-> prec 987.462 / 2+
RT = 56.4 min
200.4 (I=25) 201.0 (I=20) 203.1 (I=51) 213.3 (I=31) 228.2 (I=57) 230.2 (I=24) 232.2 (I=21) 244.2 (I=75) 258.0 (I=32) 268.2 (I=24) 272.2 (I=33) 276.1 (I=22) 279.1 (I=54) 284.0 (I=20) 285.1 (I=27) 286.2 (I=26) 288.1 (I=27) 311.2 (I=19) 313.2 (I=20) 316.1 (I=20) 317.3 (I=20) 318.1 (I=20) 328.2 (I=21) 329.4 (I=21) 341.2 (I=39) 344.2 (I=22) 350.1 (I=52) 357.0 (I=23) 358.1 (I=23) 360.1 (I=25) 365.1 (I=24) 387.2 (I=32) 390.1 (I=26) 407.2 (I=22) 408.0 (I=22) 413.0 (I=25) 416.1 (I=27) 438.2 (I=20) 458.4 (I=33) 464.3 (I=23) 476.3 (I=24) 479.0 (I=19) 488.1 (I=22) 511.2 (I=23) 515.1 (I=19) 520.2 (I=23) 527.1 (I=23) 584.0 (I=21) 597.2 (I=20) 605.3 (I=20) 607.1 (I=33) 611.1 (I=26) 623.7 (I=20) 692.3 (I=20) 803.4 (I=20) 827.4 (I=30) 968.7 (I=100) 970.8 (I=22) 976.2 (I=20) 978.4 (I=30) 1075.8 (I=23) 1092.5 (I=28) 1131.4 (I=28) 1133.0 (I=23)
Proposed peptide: M[+15.9949]MAEQFQWVADTLYPK
ID confidence: medium, 65%
Close rivals: MM[+15.9949]AEQFQWVADTLYPK, very low, 35%
Precursor neutral mass: 1972.909 Da
Fragment annotation (first sequence): y2 at 244.2 | y3 at 407.2 | y4 at 520.2 | y9 at 1092.5 | b2 at 279.1 | b3 at 350.1 | b4 at 479.0 | b5 at 607.1 | y3-NH3 at 390.1 | precursor-H2O++ at 978.4

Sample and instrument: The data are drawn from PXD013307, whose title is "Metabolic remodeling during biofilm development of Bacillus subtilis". The sample material stems from Bacillus subtilis subsp. subtilis NCIB 3610 = ATCC 6051 = DSM 10. Experimental condition: strain: NCIB 3610; material: pellicle biofilm cells; time: 28 h. Enzyme used for proteolysis: trypsin. Fragmentation | HCD. Low-resolution MS/MS; allow 0.5 m/z on fragment masses.